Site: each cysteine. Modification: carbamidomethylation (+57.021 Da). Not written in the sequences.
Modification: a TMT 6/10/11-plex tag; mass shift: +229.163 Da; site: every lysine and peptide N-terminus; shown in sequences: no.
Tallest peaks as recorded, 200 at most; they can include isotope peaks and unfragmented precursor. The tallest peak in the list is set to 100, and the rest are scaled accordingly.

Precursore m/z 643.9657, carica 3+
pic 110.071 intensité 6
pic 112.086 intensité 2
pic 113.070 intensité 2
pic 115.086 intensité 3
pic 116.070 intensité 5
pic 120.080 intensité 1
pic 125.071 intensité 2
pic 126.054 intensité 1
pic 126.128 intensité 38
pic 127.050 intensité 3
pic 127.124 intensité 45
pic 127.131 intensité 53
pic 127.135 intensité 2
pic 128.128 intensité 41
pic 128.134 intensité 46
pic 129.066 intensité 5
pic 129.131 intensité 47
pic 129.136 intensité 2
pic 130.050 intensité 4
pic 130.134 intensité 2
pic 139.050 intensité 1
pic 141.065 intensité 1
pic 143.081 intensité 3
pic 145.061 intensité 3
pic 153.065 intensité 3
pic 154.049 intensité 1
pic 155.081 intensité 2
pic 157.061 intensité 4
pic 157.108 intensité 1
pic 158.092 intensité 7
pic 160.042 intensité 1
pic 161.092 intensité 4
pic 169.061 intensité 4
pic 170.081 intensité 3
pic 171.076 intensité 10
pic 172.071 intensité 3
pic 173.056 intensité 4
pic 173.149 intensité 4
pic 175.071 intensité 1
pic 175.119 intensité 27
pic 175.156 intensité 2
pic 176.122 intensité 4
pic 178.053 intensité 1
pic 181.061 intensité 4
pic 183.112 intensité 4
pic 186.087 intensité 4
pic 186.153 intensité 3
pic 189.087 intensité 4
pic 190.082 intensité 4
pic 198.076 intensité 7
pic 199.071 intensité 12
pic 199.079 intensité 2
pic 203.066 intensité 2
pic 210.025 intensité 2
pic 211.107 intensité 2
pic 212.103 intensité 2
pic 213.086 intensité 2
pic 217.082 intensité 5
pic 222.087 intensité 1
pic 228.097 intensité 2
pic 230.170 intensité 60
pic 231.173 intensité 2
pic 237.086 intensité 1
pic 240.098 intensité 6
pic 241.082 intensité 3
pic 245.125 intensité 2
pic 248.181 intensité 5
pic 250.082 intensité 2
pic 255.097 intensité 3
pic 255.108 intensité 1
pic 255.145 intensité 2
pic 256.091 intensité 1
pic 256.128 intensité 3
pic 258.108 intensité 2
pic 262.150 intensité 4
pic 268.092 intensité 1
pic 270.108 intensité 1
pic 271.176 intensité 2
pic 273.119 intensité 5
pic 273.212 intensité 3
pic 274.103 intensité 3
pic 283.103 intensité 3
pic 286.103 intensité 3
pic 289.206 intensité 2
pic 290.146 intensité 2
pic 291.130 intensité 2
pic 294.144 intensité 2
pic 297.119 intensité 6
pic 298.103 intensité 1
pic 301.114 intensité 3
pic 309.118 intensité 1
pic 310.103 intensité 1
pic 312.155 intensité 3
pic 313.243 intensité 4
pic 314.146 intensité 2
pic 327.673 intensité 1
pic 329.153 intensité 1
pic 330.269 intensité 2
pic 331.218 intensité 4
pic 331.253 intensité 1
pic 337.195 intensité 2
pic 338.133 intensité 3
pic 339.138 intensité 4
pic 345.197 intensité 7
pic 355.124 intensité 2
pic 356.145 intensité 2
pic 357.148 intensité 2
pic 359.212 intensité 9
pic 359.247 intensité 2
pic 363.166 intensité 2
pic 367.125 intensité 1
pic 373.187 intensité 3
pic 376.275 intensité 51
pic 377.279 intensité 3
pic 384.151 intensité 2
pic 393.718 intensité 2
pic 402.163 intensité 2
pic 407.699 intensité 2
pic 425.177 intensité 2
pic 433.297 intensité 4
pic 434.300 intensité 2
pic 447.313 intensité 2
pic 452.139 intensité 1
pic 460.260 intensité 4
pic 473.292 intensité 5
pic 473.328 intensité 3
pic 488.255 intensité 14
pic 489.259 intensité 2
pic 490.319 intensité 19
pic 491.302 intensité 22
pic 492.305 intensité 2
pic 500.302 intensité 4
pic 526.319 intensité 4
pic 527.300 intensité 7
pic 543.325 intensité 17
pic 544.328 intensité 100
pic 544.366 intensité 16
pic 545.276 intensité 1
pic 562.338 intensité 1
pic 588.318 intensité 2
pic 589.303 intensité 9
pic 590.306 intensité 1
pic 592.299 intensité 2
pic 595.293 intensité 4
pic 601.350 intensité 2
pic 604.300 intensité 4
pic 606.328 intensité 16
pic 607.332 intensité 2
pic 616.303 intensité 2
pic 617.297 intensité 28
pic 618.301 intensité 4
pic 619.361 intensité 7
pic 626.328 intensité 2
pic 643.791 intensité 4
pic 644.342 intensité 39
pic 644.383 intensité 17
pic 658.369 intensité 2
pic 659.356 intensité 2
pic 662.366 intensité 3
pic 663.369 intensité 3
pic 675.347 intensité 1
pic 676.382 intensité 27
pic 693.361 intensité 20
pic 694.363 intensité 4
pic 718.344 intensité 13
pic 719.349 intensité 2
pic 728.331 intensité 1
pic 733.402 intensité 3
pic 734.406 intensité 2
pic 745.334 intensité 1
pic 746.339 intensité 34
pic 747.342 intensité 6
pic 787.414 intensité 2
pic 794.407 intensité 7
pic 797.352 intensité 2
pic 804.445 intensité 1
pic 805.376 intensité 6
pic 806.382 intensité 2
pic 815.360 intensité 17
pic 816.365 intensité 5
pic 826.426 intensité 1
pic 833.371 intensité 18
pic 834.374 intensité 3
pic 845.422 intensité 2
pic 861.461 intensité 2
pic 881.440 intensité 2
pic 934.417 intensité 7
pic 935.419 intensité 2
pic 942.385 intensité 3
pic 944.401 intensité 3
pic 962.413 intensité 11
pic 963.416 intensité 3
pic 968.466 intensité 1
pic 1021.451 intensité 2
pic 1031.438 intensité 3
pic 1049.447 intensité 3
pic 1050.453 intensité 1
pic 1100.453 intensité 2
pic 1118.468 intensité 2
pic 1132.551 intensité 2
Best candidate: EEEESESSTSDDK
Estimated confidence: confident
Could also be: none
Elemental formula: C71[13C]8H126N16[15N]2O37 | Precursor mass error: +0.6 ppm | Backbone bonds with an ion: 12 of 12 | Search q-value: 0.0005 | Species: Homo sapiens | Neutral mass: 1928.875 Da | Order not shown by the fragments: none
Peaks accounted for:
230.170 → cleaved tag
127.131 → reporter
376.275 → y1+
129.131 → reporter
128.134 → reporter
127.124 → reporter
128.128 → reporter
126.128 → reporter
746.339 → b4+
617.297 → b3+
491.302 → y2+
693.361 → y4+
833.371 → b5+
815.360 → b5-H2O+
606.328 → y3+
488.255 → b2+
718.344 → a4+
962.413 → b6+
359.212 → b1+
589.303 → a3+
934.417 → a6+
794.407 → y5+
805.376 → a5+
747.342 → b4+ 13C
816.365 → b5-H2O+ 13C
473.292 → y2-H2O+
460.260 → a2+
694.363 → y4+ 13C
331.218 → a1+
618.301 → b3+ 13C
834.374 → b5+ 13C
963.416 → b6+ 13C
1031.438 → b7-H2O+
1049.447 → b7+
944.401 → b6-H2O+
377.279 → y1+ 13C
607.332 → y3+ 13C
492.305 → y2+ 13C
1118.468 → b8-H2O+
489.259 → b2+ 13C
881.440 → y6+
231.173 → cleaved tag 13C
719.349 → a4+ 13C
935.419 → a6+ 13C
588.318 → y3-H2O+
129.136 → reporter
1021.451 → a7+
130.134 → reporter
127.135 → reporter
359.247 → y1-NH3+
806.382 → a5+ 13C
728.331 → b4-H2O+
675.347 → y4-H2O+
968.466 → y7+
1050.453 → b7+ 13C
590.306 → a3+ 13C

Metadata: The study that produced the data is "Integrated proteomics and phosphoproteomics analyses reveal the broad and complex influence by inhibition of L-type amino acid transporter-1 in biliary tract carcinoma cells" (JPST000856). Sampled organism(s): Homo sapiens. Sample details: strain: KKU-055; material: biliary tract cancer cells; extract: whole proteome. Enzymatic digestion was performed using trypsin. For these measurements the instrument was Q Exactive.